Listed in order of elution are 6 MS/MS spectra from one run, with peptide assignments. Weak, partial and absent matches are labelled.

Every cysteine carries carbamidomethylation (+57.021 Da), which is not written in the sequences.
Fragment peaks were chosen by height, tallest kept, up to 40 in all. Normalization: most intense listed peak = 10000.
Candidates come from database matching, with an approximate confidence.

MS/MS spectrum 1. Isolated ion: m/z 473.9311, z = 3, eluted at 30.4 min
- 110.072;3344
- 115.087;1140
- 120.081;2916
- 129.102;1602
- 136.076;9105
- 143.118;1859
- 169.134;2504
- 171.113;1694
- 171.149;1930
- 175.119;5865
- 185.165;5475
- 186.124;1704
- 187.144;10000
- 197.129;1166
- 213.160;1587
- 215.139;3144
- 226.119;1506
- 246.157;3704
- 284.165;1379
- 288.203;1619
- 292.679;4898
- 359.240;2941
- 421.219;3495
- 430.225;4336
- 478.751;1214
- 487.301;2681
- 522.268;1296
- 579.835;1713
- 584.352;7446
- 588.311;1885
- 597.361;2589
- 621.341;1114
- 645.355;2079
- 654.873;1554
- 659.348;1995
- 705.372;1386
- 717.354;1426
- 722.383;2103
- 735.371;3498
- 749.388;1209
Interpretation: EKTLAEYPQIAR with an M+1 precursor (fairly high)
Share of listed intensity explained: 33%
Bond coverage: 5 of 11
Protein: ABC-type Fe3+-siderophores transport system (FRAAL4168, Q0RI61)
Protein's organism: Frankia alni
Order taken from the database: E1-Y7
Labelled peaks: imm Y at 136.076; y5 at 584.352; y1 at 175.119; y5 2+ at 292.679; y2 at 246.157; y3 at 359.240; y4 at 487.301; y5-NH3 2+ at 284.165

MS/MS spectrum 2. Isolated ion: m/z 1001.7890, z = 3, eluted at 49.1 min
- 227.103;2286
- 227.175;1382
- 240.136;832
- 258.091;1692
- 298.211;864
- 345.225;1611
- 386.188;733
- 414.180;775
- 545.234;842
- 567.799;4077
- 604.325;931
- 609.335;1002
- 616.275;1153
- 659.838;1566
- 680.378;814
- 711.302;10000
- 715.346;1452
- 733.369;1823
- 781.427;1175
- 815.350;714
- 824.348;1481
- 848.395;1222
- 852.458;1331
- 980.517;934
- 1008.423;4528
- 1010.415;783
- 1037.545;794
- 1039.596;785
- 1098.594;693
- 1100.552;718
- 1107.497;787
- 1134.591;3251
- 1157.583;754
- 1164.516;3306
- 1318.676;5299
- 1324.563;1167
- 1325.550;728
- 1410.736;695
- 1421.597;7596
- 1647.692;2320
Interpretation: ILAASLNCEQGPTPEPCGVCDECVGIR with an M+1 precursor (high)
Share of listed intensity explained: 62%
Bond coverage: 13 of 26
Protein: DNA-directed DNA polymerase (FRAAL0612, Q0RT17)
Protein's organism: Frankia alni
Order taken from the database: A4-Q10, G11-T13, P14-E15, C23-V24, G25-R27
Labelled peaks: y12 2+ at 711.302; y12 at 1421.597; y8 at 1008.423; y10 at 1164.516; y14 at 1647.692; internal-PE at 227.103; y6 at 733.369; internal-PC at 258.091; y3 at 345.225; y14 2+ at 824.348; y6-H2O at 715.346; b2 at 227.175; y7 at 848.395; y11 at 1324.563; y5 at 604.325; b3 at 298.211; y9 at 1107.497; internal-PCGV at 414.180; b10 at 1100.552; y14-H2O 2+ at 815.350

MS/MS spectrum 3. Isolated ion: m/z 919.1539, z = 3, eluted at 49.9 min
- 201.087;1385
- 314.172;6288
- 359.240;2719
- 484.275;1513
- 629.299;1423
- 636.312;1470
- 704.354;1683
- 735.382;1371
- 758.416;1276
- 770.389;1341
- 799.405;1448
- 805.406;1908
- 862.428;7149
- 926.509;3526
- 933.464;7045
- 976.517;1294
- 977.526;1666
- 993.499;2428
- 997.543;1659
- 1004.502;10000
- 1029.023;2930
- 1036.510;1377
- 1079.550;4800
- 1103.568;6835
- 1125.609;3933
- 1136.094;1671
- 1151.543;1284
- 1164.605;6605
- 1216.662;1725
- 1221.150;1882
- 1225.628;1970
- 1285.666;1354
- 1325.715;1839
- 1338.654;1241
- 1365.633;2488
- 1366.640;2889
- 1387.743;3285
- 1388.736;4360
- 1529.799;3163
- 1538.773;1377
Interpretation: LAELGLTAANRN(+0.98)GAGQIVAAGTTEDLAR with an M+1 precursor (medium); LAELGLTAAN(+0.98)RNGAGQIVAAGTTEDLAR with an M+1 precursor (very low)
Protein: [acyl-carrier-protein] S-malonyltransferase (FRAAL5668, Q0RE14)
Protein's organism: Frankia alni
Labelled peaks (first sequence): y10 at 1004.502; y8 at 862.428; y9 at 933.464; y11 at 1103.568; y24 2+ at 1164.605; b3 at 314.172; y22 2+ at 1079.550; y16 at 1529.799; y21 2+ at 1029.023; y3 at 359.240; y20 2+ at 993.499; y7 at 805.406; y25 2+ at 1221.150; y12 at 1216.662; y6 at 704.354; y23 2+ at 1136.094; b5 at 484.275; internal-AE at 201.087; b16 at 1538.773; y26 2+ at 1285.666

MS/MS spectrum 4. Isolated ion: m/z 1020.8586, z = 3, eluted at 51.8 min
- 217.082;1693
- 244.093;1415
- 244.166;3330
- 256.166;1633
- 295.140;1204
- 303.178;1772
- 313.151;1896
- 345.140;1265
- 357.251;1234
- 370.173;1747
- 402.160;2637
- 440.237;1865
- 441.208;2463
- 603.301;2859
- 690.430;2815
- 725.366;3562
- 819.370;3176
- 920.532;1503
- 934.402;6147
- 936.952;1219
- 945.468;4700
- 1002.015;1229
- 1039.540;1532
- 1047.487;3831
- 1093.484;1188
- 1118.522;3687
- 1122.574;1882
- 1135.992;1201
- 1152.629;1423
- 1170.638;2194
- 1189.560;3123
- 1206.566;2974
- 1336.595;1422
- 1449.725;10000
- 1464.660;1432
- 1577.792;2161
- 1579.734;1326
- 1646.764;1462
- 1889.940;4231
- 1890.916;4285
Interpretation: VGVAGSGLSESLLPSQGAPTESDTEPVHLPK with an M+1 precursor (fairly high)
Share of listed intensity explained: 53%
Bond coverage: 10 of 30
Protein: Phosphoglycerate mutase (gpm, Q0RPE4)
Protein's organism: Frankia alni
Order taken from the database: V1-V3, A4-L12, P14-Q16, G17-A18, P19-E21, S22-D23, T24-E25, P26-H28, P30-K31
Labelled peaks: y13 at 1449.725; y18 2+ at 945.468; y18 at 1889.940; y13 2+ at 725.366; y2 at 244.166; y6 at 690.430; internal-PSQGA at 441.208; b13 at 1170.638; y15 at 1577.792; internal-PSQ at 313.151; y10 at 1122.574; internal-PSQG at 370.173; internal-SE at 217.082; b3 at 256.166; b12-H2O at 1039.540; y8 at 920.532; b13-H2O at 1152.629; y3 at 357.251; y19 2+ at 1002.015; y18-NH3 2+ at 936.952; internal-PSQ-H2O at 295.140

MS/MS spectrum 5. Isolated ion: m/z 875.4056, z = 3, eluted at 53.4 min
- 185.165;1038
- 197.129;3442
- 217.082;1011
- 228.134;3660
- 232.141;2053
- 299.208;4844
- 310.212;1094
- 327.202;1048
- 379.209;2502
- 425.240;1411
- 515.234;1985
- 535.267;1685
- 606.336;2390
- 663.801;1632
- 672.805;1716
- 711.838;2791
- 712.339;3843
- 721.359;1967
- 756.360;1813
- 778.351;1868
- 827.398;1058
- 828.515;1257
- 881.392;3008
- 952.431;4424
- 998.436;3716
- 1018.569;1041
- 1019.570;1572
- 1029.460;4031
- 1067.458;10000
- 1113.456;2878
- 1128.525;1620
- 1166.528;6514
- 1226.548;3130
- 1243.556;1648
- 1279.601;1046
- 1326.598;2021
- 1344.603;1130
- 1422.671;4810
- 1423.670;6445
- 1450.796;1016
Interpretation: LERGQGDASDVDTLVDACDNIFGR with an M+1 precursor (high)
Share of listed intensity explained: 54%
Bond coverage: 14 of 23
Protein: NADH-quinone oxidoreductase subunit F (nuoF, Q0RRW3)
Protein's organism: Frankia alni
Order taken from the database: L1-D7, S9-D10, N20-I21, G23-R24
Labelled peaks: y9 at 1067.458; y10 at 1166.528; y8 at 952.431; b10 at 1029.460; internal-NI at 228.134; y7 at 881.392; y3 at 379.209; y5 at 606.336; y2 at 232.141; b13-H2O at 1326.598; b10 2+ at 515.234; y6 at 721.359; b7 at 756.360; b13 2+ at 672.805; b12 at 1243.556; b13-H2O 2+ at 663.801; b11 at 1128.525; b13 at 1344.603; b8 at 827.398; y11 at 1279.601; internal-DT at 217.082

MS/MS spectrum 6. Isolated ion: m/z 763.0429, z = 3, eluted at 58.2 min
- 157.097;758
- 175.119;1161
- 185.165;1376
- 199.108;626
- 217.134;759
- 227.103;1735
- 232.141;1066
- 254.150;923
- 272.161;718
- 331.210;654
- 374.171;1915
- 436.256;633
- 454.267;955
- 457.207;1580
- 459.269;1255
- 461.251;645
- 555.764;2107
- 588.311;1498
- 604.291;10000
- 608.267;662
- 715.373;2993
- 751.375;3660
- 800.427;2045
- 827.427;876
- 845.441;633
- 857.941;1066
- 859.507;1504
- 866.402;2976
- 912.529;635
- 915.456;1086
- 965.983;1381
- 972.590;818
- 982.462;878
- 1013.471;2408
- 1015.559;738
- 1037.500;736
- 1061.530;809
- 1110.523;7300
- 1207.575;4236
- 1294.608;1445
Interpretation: LGTVTPEFFSPPFDYEQVGR with an M+1 precursor (high)
Share of listed intensity explained: 74%
Bond coverage: 13 of 19
Protein: ABC-type Fe3+-siderophores transport system (FRAAL4168, Q0RI61)
Protein's organism: Frankia alni
Order taken from the database: L1-T3, V4-F8
Labelled peaks: y10 2+ at 604.291; y9 at 1110.523; y10 at 1207.575; y6 at 751.375; y7 at 866.402; y8 at 1013.471; y9 2+ at 555.764; internal-PEF at 374.171; internal-PE at 227.103; internal-PPFD at 457.207; y5 at 588.311; y11 at 1294.608; y4 at 459.269; y1 at 175.119; y2 at 232.141; b5-H2O at 454.267; b3-H2O at 254.150; b8-H2O at 827.427; b10-H2O at 1061.530; internal-VG at 157.097; b3 at 272.161; y3 at 331.210; b8 at 845.441; internal-TP at 199.108

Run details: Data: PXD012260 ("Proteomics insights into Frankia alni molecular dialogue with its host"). Taxonomy: Frankia alni ACN14a. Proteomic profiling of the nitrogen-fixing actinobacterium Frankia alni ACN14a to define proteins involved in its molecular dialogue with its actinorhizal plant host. Experimental condition: strain: ACN14a. Protein cleavage by trypsin. Source instrument: Q Exactive.